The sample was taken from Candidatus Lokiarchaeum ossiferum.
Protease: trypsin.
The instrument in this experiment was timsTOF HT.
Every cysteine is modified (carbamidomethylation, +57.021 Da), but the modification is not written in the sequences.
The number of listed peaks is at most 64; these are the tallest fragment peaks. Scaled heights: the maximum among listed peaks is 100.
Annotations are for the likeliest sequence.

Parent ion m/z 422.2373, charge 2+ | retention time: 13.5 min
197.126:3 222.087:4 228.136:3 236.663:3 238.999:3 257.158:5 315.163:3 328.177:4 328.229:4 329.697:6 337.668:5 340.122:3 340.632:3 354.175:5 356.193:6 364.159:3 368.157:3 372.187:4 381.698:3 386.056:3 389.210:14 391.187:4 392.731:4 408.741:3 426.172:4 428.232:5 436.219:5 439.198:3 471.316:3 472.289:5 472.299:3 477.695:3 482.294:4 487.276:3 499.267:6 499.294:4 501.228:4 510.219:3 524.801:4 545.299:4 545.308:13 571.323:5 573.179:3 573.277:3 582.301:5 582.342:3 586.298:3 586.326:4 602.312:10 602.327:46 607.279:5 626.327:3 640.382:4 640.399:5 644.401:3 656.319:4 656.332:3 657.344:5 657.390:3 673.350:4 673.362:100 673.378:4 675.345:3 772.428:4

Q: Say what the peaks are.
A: 389.21 y4; 545.31 y6; 602.33 y7; 673.36 y8; 772.43 y9; 356.19 b5; 626.33 b8; 315.16 y3-NH3; 372.19 y4-NH3; 656.33 y8-NH3; 228.14 VAG internal

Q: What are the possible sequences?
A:
  AVAGGVGNAK, probability 99%

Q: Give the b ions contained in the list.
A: b5 and b8.

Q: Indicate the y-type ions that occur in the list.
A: y4, y6, y7, y8 and y9.